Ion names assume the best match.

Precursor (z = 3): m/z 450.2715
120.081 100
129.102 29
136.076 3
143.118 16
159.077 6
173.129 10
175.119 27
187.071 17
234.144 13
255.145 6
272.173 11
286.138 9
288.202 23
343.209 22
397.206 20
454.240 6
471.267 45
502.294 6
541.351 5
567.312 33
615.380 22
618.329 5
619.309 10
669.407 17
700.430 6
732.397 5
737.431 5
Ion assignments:
ion	m/z
y_2	234.14
y_3	397.21
y_5	567.31
b_4	541.35
b_6	669.41
y_1-18	129.10
imm(Y)	136.08
Suggested sequence: KIWLAGLGIYSK
Confidence: 0.99
Modified residues: none | Formula: C66H105N15O15 | Theoretical neutral mass: 1347.7915 Da | Share of listed intensity explained: 25% | Protein's organism: Pseudomonas putida | Precursor neutral mass: 1347.793 Da

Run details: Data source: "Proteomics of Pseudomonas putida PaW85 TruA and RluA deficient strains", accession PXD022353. The sample was prepared from Pseudomonas putida KT2440. Sample conditions: strain: PaW85 (KT2440 isogenic); material: whole cells; genotype: truA deletion; medium: M9 glucose + casamino acids; time: mid-log phase. Cleavage enzyme: trypsin. The instrument in this experiment was LTQ Orbitrap XL.